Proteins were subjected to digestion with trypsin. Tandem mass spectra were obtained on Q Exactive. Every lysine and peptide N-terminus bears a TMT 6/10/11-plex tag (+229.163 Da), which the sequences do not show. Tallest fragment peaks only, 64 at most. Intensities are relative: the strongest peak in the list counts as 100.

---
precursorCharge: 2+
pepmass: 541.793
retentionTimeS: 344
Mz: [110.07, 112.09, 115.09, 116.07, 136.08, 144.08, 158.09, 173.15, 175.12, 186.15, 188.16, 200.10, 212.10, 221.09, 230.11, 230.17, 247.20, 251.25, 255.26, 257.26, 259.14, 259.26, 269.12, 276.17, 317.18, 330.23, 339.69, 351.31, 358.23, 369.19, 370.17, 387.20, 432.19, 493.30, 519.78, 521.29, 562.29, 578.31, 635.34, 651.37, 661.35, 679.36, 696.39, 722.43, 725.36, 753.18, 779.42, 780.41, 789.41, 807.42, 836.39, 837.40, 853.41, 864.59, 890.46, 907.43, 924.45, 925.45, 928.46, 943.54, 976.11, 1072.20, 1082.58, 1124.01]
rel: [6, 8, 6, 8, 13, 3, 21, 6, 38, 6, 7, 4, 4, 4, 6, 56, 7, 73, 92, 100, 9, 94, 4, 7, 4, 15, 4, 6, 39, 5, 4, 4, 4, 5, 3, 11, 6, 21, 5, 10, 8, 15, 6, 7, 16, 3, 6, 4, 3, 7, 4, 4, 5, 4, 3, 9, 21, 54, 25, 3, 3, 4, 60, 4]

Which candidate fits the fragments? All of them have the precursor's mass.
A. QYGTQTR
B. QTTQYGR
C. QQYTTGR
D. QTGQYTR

Option: A; peptide: QYGTQTR. Ion types: b and y; matched: 9 for A, 3 for B, 3 for C and 5 for D.

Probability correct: 0.99
Peaks accounted for: {"175.12": "y1 +R", "276.17": "y2 +T", "562.29": "y5 +GTQ", "725.36": "y6 +Y", "358.23": "b1 +Q", "521.29": "b2 +Y", "578.31": "b3 +G", "679.36": "b4 +T", "807.42": "b5 +Q", "158.09": "y1-NH3", "259.14": "y2-NH3", "387.20": "y3-NH3", "661.35": "b4-H2O", "789.41": "b5-H2O", "890.46": "b6-H2O", "330.23": "a1", "493.30": "a2", "651.37": "a4", "779.42": "a5", "1082.58": "prec", "112.09": "imm R-NH3", "136.08": "imm Y", "230.17": "whole tag"}